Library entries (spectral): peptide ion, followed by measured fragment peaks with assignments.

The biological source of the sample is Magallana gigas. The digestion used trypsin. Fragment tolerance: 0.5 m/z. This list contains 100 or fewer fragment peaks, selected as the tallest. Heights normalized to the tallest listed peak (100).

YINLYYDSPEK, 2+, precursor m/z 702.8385
#1 249.2 26 [a2]
#2 277.2 15 [b2]
#3 373.3 7
#4 391.3 41 [b3]
#5 392.4 6 [b3 isotope]
#6 460.3 29 [y4]
#7 461.4 5 [y4 isotope]
#8 476.3 15 [a4]
#9 487.3 4 [b4-17]
#10 499.3 5
#11 500.4 5
#12 504.3 25 [b4]
#13 505.3 6 [b4 isotope]
#14 537.4 3
#15 543.3 5
#16 544.2 3
#17 554.2 10
#18 556.5 6
#19 564.9 8
#20 575.3 21 [y5]
#21 576.4 6 [y5 isotope]
#22 614.4 7
#23 621.5 4
#24 626.3 4
#25 635.2 4
#26 638.5 3
#27 639.4 5 [a5]
#28 640.4 5
#29 644.3 4
#30 649.2 13
#31 650.3 16 [b5-17]
#32 651.4 5 [b5-17 isotope]
#33 652.6 6
#34 653.6 4
#35 656.4 22
#36 657.5 9
#37 658.5 4
#38 659.5 3
#39 663.3 3
#40 665.4 3
#41 667.4 30 [b5]
#42 668.3 15 [b5 isotope]
#43 669.7 7
#44 670.5 5
#45 675.4 6
#46 676.4 12
#47 678.2 6
#48 681.2 6
#49 682.3 3
#50 684.1 17
#51 685.3 20
#52 686.5 6
#53 687.5 6
#54 688.3 4
#55 689.3 6
#56 690.4 8
#57 691.4 7
#58 693.1 27
#59 694.1 46 [prec-18^2+]
#60 694.9 7
#61 720.4 4 [y6-18]
#62 738.4 71 [y6]
#63 739.4 18 [y6 isotope]
#64 742.4 6
#65 743.4 4
#66 746.6 4
#67 748.3 13
#68 749.3 6
#69 756.4 11
#70 786.5 3
#71 790.2 4
#72 813.5 6
#73 817.5 4
#74 830.5 9 [b6]
#75 831.5 5 [b6 isotope]
#76 841.5 4
#77 855.4 4
#78 861.4 3
#79 865.6 4
#80 872.6 4
#81 873.8 6
#82 874.5 4
#83 901.4 100 [y7]
#84 902.4 43 [y7 isotope]
#85 905.6 4
#86 945.5 19 [b7]
#87 946.5 7 [b7 isotope]
#88 956.5 4
#89 968.7 4
#90 979.4 4
#91 1014.5 31 [y8]
#92 1015.4 12
#93 1032.3 7
#94 1033.5 4
#95 1110.6 3 [y9-18]
#96 1111.6 6
#97 1128.5 97 [y9]
#98 1129.5 46
#99 1252.7 3
#100 1258.6 3 [b10]
Confidence: 99%

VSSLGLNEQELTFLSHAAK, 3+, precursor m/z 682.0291
#1 256.2 2
#2 341.3 1
#3 369.3 4
#4 387.4 2
#5 426.4 2
#6 513.4 1
#7 570.4 2
#8 587.7 1
#9 591.2 3
#10 602.6 2
#11 608.5 13
#12 609.6 2
#13 614.3 100
#14 615.9 2
#15 618.1 1
#16 620.3 13 [y17^3+]
#17 623.5 2
#18 625.0 2
#19 626.2 1
#20 629.2 2
#21 637.6 2
#22 639.2 2
#23 643.1 2
#24 644.6 24
#25 649.1 2
#26 652.4 2
#27 655.6 5
#28 656.4 3
#29 657.7 4
#30 658.6 3
#31 660.8 3
#32 662.0 4
#33 663.5 1
#34 664.5 9
#35 665.2 4
#36 666.3 2
#37 667.3 2
#38 668.3 2
#39 670.1 15
#40 671.0 8
#41 671.9 3
#42 672.9 5
#43 673.7 5
#44 687.6 2
#45 697.3 2
#46 728.1 2
#47 736.1 2
#48 739.2 2
#49 744.5 16 [y13^2+]
#50 745.5 3
#51 753.7 2
#52 761.4 1
#53 773.3 3
#54 784.8 2
#55 789.4 2
#56 790.3 2
#57 795.0 1
#58 796.3 3
#59 798.3 1
#60 799.6 2
#61 801.1 18 [y14^2+ or b15-18^2+]
#62 802.0 6
#63 813.5 2
#64 820.6 3
#65 821.7 2
#66 829.7 70 [y15^2+]
#67 830.4 21
#68 831.1 4
#69 833.4 2
#70 836.1 2
#71 839.3 3
#72 843.5 2
#73 853.3 2
#74 854.0 2
#75 858.6 2
#76 871.0 1
#77 874.7 2
#78 875.6 2
#79 876.6 2
#80 877.7 1
#81 878.7 2
#82 886.1 13 [y16^2+]
#83 887.2 5
#84 902.4 2
#85 909.5 2
#86 917.6 5
#87 918.4 2
#88 926.6 1
#89 929.7 51 [y17^2+]
#90 930.6 19
#91 955.3 2
#92 957.2 1
#93 964.2 3
#94 966.1 2
#95 973.2 14 [y18^2+]
#96 974.0 7
#97 974.7 2
#98 977.3 1
#99 978.2 3
#100 979.0 2
Confidence: 99%

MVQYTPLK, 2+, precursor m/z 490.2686
#1 158.1 6
#2 187.2 5
#3 203.1 26 [a2]
#4 215.2 5
#5 231.1 26 [b2]
#6 246.2 7
#7 357.3 9 [y3]
#8 359.3 14 [b3]
#9 366.4 11
#10 373.1 5
#11 375.3 25 [y6^2+]
#12 377.3 5
#13 383.3 38
#14 390.3 11
#15 404.3 7
#16 409.3 6
#17 416.4 6
#18 422.5 8
#19 424.9 10 [y7^2+]
#20 432.3 5
#21 433.4 6
#22 434.2 5
#23 437.2 5
#24 445.3 5
#25 446.3 10
#26 447.2 5
#27 454.4 13
#28 455.5 6
#29 458.3 15 [y4]
#30 459.5 7
#31 460.3 7
#32 461.4 7
#33 462.2 7
#34 464.9 8
#35 465.6 7
#36 467.4 9
#37 468.4 7
#38 469.3 27
#39 471.3 15
#40 472.3 30
#41 473.3 18
#42 474.6 13
#43 475.4 5
#44 476.6 6
#45 477.6 13
#46 478.5 10
#47 479.5 6
#48 481.0 95 [prec-18^2+]
#49 481.9 23
#50 482.9 5
#51 483.8 13
#52 500.9 5
#53 509.4 6
#54 512.0 5
#55 516.4 5
#56 517.5 9
#57 524.9 5
#58 529.5 5
#59 551.3 5
#60 554.2 5
#61 559.1 7
#62 562.1 5
#63 564.3 5
#64 565.4 5
#65 568.1 5
#66 568.9 6
#67 571.3 7
#68 572.3 7
#69 576.3 6
#70 579.4 8
#71 580.9 16
#72 590.4 5
#73 591.4 7
#74 592.5 7
#75 595.5 8
#76 600.7 5
#77 609.4 7
#78 613.0 11
#79 613.8 5
#80 618.6 9
#81 619.5 6
#82 621.3 46 [y5]
#83 622.4 9 [y5 isotope]
#84 623.4 7
#85 626.6 15
#86 627.5 7
#87 629.5 6
#88 649.6 8
#89 661.4 5
#90 667.4 5
#91 678.4 10
#92 705.3 5
#93 717.4 11
#94 732.4 6 [y6-17]
#95 739.3 21
#96 749.4 100 [y6]
#97 750.4 19 [y6 isotope]
#98 765.4 15
#99 766.4 5
#100 848.5 8 [y7]
Confidence: 98%

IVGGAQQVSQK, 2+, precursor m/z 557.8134
#1 185.1 13 [a2]
#2 186.1 1
#3 213.1 14 [b2]
#4 214.2 2
#5 216.1 1
#6 226.1 1
#7 258.2 2
#8 260.3 1
#9 270.3 2
#10 275.3 2
#11 299.2 2 [a4]
#12 327.3 1
#13 345.4 1
#14 355.4 1
#15 362.3 21 [y3]
#16 363.3 3 [y3 isotope]
#17 366.4 1
#18 370.4 3
#19 383.3 1
#20 395.3 1
#21 398.4 3
#22 399.3 1
#23 406.4 2
#24 411.3 3
#25 412.2 2
#26 429.3 1
#27 442.4 2
#28 443.4 3
#29 444.3 1
#30 451.9 37 [y9^2+]
#31 453.0 2
#32 457.4 2
#33 461.3 9 [y4]
#34 462.3 2 [y4 isotope]
#35 464.3 1
#36 483.4 2
#37 485.4 2
#38 490.9 2
#39 496.4 2
#40 498.4 3
#41 501.5 21 [y10^2+]
#42 503.3 2
#43 504.5 2
#44 505.3 1
#45 506.3 1
#46 509.2 4 [b6-17]
#47 511.4 2
#48 512.4 2
#49 513.5 3
#50 515.6 1
#51 516.5 1
#52 521.3 2
#53 522.1 5
#54 523.3 4
#55 524.3 3
#56 525.5 3
#57 526.3 6 [b6]
#58 527.3 3 [b6 isotope]
#59 528.4 3
#60 529.4 2
#61 531.2 2
#62 531.9 2
#63 532.7 1
#64 535.4 2
#65 536.5 3
#66 537.4 2
#67 538.4 2
#68 539.3 20
#69 540.3 24
#70 541.2 8
#71 543.3 2
#72 545.4 2
#73 548.0 20
#74 549.0 24 [prec-18^2+]
#75 549.8 4
#76 589.3 7 [y5]
#77 590.4 4
#78 649.2 2
#79 654.3 6 [b7]
#80 655.3 2 [b7 isotope]
#81 658.5 2
#82 659.5 1
#83 712.2 1
#84 717.4 11 [y6]
#85 718.4 4 [y6 isotope]
#86 736.5 3 [b8-17]
#87 753.4 17 [b8]
#88 754.4 5 [b8 isotope]
#89 771.4 1
#90 788.5 5 [y7]
#91 840.4 4 [b9]
#92 845.4 5 [y8]
#93 846.4 2 [y8 isotope]
#94 885.6 2
#95 902.5 100 [y9]
#96 903.4 32 [y9 isotope]
#97 904.4 3
#98 968.6 4 [b10]
#99 969.5 2 [b10 isotope]
#100 1001.6 2
Confidence: 99%

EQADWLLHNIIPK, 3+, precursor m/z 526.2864
#1 212.1 2
#2 222.2 2
#3 223.1 2
#4 229.2 2
#5 240.1 15 [b2-18]
#6 241.1 1
#7 244.1 3 [y2]
#8 283.3 1
#9 293.9 3
#10 311.2 11 [b3-18]
#11 312.3 2
#12 357.3 4 [y3]
#13 358.3 1 [y3 isotope]
#14 361.4 11 [y6^2+]
#15 380.2 2
#16 401.4 2
#17 402.4 1
#18 409.2 2
#19 418.0 20 [y7^2+]
#20 425.3 1
#21 426.2 14 [b4-18]
#22 427.3 3 [b4-18 isotope]
#23 440.6 1
#24 453.3 3
#25 454.3 2
#26 465.6 1
#27 470.4 1
#28 472.4 1
#29 474.5 100 [y8^2+]
#30 475.5 3
#31 477.3 2
#32 480.2 1
#33 483.5 1
#34 486.0 2
#35 486.8 1
#36 488.3 2
#37 498.4 2
#38 508.4 4
#39 509.0 7
#40 510.4 1
#41 514.5 60
#42 515.5 5
#43 516.7 3
#44 517.4 5
#45 519.4 1
#46 544.4 2
#47 552.6 12
#48 553.5 6
#49 559.1 1
#50 565.5 2
#51 567.5 52 [y9^2+]
#52 578.5 2
#53 579.5 3
#54 580.6 1
#55 584.2 8 [y5]
#56 585.3 2 [y5 isotope]
#57 586.4 3
#58 587.7 4
#59 588.4 2
#60 593.5 1
#61 594.4 2
#62 595.3 2
#63 601.9 9 [b10-18^2+]
#64 602.8 1
#65 609.2 4
#66 610.0 2
#67 610.8 2
#68 612.2 21 [b5-18]
#69 613.2 5
#70 614.3 1
#71 616.2 3
#72 617.0 1
#73 618.0 2
#74 625.0 64 [y10^2+]
#75 625.8 3
#76 639.5 1
#77 651.6 2
#78 652.4 1
#79 658.3 2
#80 659.1 1
#81 660.6 86 [y11^2+]
#82 661.4 6
#83 665.2 1
#84 666.1 1
#85 673.6 25
#86 674.5 8
#87 675.6 1
#88 681.8 5
#89 682.5 4
#90 686.7 1
#91 725.3 5
#92 726.4 1
#93 731.1 8
#94 732.1 7
#95 732.8 2
#96 733.4 2
#97 737.2 1
#98 737.9 2
#99 838.4 3
#100 839.4 1
Confidence: 99%

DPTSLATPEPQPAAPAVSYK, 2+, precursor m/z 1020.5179
#1 365.2 2
#2 383.3 2
#3 397.3 7 [y3]
#4 401.2 2 [b4]
#5 444.3 35
#6 445.0 3
#7 452.2 2
#8 470.2 3
#9 496.2 8
#10 514.2 3 [b5]
#11 553.3 2
#12 559.4 2
#13 567.4 3
#14 571.3 2
#15 585.3 17 [b6]
#16 586.3 3 [b6 isotope]
#17 587.4 2
#18 646.3 43 [y6-18]
#19 650.3 4
#20 664.4 37 [y6]
#21 665.4 10 [y6 isotope]
#22 668.3 16 [b7-18]
#23 669.3 5 [b7-18 isotope]
#24 677.8 2 [y13^2+]
#25 686.3 45 [b7]
#26 687.3 16 [b7 isotope]
#27 688.3 2
#28 691.5 2
#29 728.5 7 [y14^2+]
#30 734.3 2
#31 735.4 9 [y7]
#32 736.5 3 [y7 isotope]
#33 755.4 3 [a8]
#34 761.6 3
#35 765.3 2 [b8-18]
#36 806.6 2
#37 820.9 2
#38 849.6 2
#39 857.0 2
#40 864.3 4
#41 894.4 7 [b9-18]
#42 895.5 2 [b9-18 isotope]
#43 903.4 21 [y9]
#44 904.5 8 [y9 isotope]
#45 905.6 4
#46 912.4 15 [b9]
#47 913.5 4 [b9 isotope]
#48 914.6 2
#49 949.8 2
#50 954.3 3
#51 979.5 2
#52 985.0 2
#53 986.1 5
#54 989.9 2
#55 991.5 2 [b10-18]
#56 994.5 2
#57 996.6 3
#58 998.8 3
#59 1002.7 8
#60 1003.5 11
#61 1004.5 5
#62 1011.6 11 [prec-18^2+]
#63 1101.1 2
#64 1119.3 4
#65 1120.5 3
#66 1128.6 24 [y11]
#67 1129.6 15 [y11 isotope]
#68 1130.5 5
#69 1137.6 9 [b11]
#70 1138.5 4 [b11 isotope]
#71 1257.6 3 [y12]
#72 1258.8 2 [y12 isotope]
#73 1287.6 2 [b13-18]
#74 1288.7 2
#75 1305.6 3 [b13]
#76 1306.5 3 [b13 isotope]
#77 1336.8 2
#78 1354.7 100 [y13]
#79 1355.7 66 [y13 isotope]
#80 1356.7 18
#81 1358.7 7 [b14-18]
#82 1359.7 5
#83 1360.6 3
#84 1376.6 22 [b14]
#85 1377.6 13 [b14 isotope]
#86 1378.6 4
#87 1455.7 20 [y14]
#88 1456.7 15 [y14 isotope]
#89 1457.8 4
#90 1508.9 2
#91 1526.7 10 [y15 or b16-18]
#92 1527.8 6
#93 1528.7 2
#94 1625.8 2
#95 1626.8 2 [b17-17]
#96 1640.9 2
#97 1643.7 8 [b17]
#98 1644.8 9 [b17 isotope]
#99 1730.8 2 [b18]
#100 1731.8 2 [b18 isotope]
Confidence: 99%